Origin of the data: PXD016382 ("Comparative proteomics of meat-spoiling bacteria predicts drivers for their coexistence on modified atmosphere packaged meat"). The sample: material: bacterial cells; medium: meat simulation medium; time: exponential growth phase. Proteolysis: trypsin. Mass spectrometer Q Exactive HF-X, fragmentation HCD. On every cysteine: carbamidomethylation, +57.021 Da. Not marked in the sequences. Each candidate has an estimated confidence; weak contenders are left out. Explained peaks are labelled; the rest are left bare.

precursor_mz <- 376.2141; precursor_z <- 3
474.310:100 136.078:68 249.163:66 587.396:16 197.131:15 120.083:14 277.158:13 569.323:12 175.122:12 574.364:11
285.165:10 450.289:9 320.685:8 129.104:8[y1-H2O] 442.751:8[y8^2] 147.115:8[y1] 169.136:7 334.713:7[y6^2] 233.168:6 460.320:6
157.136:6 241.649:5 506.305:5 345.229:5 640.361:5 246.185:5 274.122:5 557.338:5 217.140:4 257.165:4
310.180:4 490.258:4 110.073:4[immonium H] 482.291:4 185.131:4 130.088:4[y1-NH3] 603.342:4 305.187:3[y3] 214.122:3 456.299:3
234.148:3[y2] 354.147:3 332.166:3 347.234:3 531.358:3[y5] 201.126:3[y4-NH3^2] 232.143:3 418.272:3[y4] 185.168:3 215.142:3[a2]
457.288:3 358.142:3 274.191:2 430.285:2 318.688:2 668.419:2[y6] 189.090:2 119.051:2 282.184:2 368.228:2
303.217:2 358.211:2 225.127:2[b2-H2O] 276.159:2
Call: ELSEHLLASK
ID confidence: 0.90
Modified residues: none
Chemical formula: C49H83N13O17
Calculated monoisotopic mass: 1125.6030 Da
Precursor mass error: +15.5 ppm
Share of listed intensity explained: 11%
Cleavages seen: 7 of 9
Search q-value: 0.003